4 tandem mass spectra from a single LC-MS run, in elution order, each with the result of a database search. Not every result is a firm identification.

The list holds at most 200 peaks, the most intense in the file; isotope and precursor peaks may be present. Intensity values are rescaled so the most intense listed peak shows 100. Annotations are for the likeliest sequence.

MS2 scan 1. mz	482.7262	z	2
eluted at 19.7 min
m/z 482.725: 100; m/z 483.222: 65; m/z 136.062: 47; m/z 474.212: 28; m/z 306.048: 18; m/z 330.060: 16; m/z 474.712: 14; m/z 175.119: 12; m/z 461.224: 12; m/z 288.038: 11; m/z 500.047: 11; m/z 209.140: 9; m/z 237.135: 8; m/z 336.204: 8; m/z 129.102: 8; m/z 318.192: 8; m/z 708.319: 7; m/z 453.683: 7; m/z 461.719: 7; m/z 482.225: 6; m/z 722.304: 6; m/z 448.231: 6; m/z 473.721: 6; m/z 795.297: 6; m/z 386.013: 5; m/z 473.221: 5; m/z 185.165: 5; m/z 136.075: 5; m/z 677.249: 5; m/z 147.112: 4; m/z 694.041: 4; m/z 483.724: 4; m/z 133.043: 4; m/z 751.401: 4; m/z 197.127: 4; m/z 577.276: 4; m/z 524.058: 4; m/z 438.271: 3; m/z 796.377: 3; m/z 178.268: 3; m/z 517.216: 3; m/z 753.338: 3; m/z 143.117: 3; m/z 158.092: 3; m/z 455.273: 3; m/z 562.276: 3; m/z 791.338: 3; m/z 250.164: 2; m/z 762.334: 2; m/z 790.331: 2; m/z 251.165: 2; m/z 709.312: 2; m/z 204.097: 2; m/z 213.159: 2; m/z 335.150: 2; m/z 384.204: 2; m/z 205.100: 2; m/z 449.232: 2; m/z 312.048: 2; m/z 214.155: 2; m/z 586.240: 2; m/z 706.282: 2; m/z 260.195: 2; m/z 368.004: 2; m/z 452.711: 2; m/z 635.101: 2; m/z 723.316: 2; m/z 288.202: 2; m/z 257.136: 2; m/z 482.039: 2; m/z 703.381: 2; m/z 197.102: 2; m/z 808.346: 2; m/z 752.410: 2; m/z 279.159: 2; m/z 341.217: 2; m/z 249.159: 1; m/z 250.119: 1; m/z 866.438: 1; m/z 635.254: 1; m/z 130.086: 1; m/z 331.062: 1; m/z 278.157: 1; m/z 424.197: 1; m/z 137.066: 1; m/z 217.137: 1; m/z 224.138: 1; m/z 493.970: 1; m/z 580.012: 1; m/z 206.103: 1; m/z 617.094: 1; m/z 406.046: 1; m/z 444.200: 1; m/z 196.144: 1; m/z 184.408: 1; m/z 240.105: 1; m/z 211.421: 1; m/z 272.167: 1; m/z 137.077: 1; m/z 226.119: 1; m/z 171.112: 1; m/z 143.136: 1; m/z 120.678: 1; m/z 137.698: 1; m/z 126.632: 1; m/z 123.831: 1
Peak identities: 175.12 y1+ +R | 288.20 y2+ +I | 448.23 y3+ +C(cam) | 577.28 y4+ +E | 708.32 y5+ +M | 257.14 b2+ +(carb)-GR | 517.22 b4+ +ME | 677.25 b5+ +C(cam) | 790.33 b6+ +I | 158.09 y1-NH3+ | 424.20 y6-NH3++ | 762.33 a6+ | 473.72 prec-H2O++ | 474.21 prec-NH3++ | 482.73 prec++ | 133.04 imm(C(cam)) | 449.23 y3+ M+1 | 474.71 prec-NH3++ M+1
Best candidate: (carb)-GRMEC(cam)IR
How sure: very low, 35%
Observed mass: 963.438 Da

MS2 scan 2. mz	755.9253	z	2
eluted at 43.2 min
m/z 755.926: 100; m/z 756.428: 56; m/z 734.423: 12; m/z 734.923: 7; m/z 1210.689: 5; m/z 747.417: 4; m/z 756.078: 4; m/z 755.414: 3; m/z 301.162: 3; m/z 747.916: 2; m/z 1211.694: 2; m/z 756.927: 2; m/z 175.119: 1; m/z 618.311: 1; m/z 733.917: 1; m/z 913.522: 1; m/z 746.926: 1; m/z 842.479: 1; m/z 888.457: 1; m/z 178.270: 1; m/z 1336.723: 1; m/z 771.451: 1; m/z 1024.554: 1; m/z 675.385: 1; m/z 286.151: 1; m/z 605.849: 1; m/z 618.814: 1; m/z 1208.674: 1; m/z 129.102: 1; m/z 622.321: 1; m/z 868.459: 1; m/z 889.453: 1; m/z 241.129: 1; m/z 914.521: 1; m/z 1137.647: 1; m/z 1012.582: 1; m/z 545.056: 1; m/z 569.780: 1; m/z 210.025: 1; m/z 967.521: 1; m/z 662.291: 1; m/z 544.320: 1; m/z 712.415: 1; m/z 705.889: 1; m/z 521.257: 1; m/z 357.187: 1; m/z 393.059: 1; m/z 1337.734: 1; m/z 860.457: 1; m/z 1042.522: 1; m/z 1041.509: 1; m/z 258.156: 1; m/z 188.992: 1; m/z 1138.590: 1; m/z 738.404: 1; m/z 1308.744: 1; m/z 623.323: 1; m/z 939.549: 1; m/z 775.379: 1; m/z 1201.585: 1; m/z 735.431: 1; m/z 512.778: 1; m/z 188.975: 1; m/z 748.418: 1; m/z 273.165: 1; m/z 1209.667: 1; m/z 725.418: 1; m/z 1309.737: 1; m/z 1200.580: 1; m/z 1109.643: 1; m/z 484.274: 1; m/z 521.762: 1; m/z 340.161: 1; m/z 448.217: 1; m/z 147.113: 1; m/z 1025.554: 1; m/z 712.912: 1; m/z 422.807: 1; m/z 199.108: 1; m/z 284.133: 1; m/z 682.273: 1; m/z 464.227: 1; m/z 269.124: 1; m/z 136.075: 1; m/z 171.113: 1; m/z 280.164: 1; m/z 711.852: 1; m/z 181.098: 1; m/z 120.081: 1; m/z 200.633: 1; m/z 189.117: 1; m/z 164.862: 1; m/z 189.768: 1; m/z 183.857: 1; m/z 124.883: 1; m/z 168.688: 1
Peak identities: 175.12 y1+ +R | 544.32 y5+ | 771.45 y8+ +GAV | 842.48 y9+ +A | 913.52 y10+ +A | 1012.58 y11+ +V | 1210.69 y13+ +PT | 605.85 y13++ | 301.16 b2+ +(carb)-TR | 868.46 b9+ | 967.52 b10+ +V | 484.27 b10++ | 1024.55 b11+ +G | 512.78 b11++ | 1137.65 b12+ +L | 1208.67 b13+ +A | 1336.72 b14+ +Q | 286.15 y2-NH3+ | 357.19 y3-NH3+ | 675.39 y14-NH3++ | 284.13 b2-NH3+ | 273.17 a2+ | 1109.64 a12+ | 1308.74 a14+ | 746.93 prec-H2O++ | 747.42 prec-NH3++ | 755.93 prec++ | 171.11 internal VA | 181.10 internal PT-H2O | 199.11 internal PT | 747.92 prec-NH3++ M+1 | 748.42 prec-NH3++ M+2 | 756.43 prec++ M+1 | 756.93 prec++ M+2 | 914.52 y10+ M+1 | 1025.55 b11+ M+1 | 1209.67 b13+ M+1 | 1211.69 y13+ M+1 | 1309.74 a14+ M+1 | 1337.73 b14+ M+1
Best candidate: (carb)-TRPTVAAGAVGLAQR
How sure: low, 60%
Observed mass: 1509.836 Da

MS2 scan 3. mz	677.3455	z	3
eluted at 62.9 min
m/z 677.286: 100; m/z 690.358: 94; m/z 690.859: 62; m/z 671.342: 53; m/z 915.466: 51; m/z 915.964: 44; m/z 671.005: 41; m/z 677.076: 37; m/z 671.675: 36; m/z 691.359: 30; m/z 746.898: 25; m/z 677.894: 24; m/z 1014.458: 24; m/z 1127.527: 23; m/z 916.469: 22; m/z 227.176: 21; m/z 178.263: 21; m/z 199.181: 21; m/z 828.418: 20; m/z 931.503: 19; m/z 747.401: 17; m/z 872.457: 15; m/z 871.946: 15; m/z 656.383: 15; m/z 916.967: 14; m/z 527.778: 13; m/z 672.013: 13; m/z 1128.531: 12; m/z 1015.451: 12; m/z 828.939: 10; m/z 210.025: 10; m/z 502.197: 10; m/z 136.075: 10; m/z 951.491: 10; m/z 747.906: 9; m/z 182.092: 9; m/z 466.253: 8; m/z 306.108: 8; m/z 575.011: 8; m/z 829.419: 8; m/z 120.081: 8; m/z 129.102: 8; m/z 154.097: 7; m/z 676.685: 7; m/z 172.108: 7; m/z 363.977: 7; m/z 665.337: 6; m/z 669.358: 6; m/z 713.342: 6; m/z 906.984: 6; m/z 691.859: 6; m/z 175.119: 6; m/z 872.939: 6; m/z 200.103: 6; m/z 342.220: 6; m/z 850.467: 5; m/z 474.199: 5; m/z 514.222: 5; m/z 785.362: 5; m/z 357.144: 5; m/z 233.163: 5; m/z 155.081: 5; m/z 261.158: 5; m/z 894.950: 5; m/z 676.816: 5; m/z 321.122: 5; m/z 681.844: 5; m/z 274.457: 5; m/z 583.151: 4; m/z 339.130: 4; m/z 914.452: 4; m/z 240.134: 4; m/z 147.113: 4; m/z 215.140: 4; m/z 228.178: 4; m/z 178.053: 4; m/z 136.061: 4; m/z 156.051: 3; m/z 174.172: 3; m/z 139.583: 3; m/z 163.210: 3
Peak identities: 175.12 y1+ +R | 785.36 y6+ | 527.78 y8++ +RL | 690.36 y11++ +PLD | 746.90 y12++ +I | 871.95 y14++ +SY | 915.47 y15++ +S | 200.10 b2+ +QA | 681.84 y11-NH3++ | 182.09 b2-H2O+ | 357.14 b4-NH3+ | 172.11 a2+ | 671.01 prec-H2O+++ | 136.08 imm(Y) | 671.34 prec-H2O+++ M+1 | 671.68 prec-H2O+++ M+2 | 672.01 prec-H2O+++ M+3 | 690.86 y11++ M+1 | 691.36 y11++ M+2 | 691.86 y11++ M+3 | 747.40 y12++ M+1 | 747.91 y12++ M+2 | 915.96 y15++ M+1 | 916.47 y15++ M+2 | 916.97 y15++ M+3
Best candidate: QASSYIPLDRLSISYC(cam)R as its M+1 isotope
How sure: high, 99%
PTMs: carbamidomethylation on C16; Formula: C88H141N25O28S; Observed mass: 2029.015 Da (M+1 peak)

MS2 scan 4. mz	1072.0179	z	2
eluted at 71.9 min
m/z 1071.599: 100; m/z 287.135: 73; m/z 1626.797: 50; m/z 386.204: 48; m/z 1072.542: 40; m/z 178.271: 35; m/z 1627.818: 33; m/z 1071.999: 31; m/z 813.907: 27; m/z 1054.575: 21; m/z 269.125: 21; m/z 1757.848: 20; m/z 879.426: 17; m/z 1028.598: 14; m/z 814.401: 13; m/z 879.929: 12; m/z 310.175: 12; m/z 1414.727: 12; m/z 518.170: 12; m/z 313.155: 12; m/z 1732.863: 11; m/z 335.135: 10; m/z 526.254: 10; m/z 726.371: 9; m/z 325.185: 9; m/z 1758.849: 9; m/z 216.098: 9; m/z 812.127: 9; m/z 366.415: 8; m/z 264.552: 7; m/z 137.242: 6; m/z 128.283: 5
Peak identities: 310.18 y2+ +YK | 526.25 y4+ +SE | 726.37 y6+ +SL | 1414.73 y12+ | 1626.80 y14+ +PD | 813.91 y14++ | 1757.85 y15+ +M | 879.43 y15++ | 216.10 b2+ +(carb)-AT | 287.14 b3+ +A | 386.20 b4+ +V | 269.13 b3-H2O+ | 879.93 y15++ M+1 | 1758.85 y15+ M+1
Best candidate: (carb)-ATAVMPDGQFKDISLSEYK
How sure: very low, 35%
Observed mass: 2142.021 Da

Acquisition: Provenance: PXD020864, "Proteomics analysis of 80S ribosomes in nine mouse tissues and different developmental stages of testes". Sample from Mus musculus. Experimental condition: material: kidney; time: adult; extract: 80S ribosome (monosome) proteins. The protease used was trypsin. Spectra were acquired by HCD fragmentation; the instrument was Orbitrap Fusion Lumos.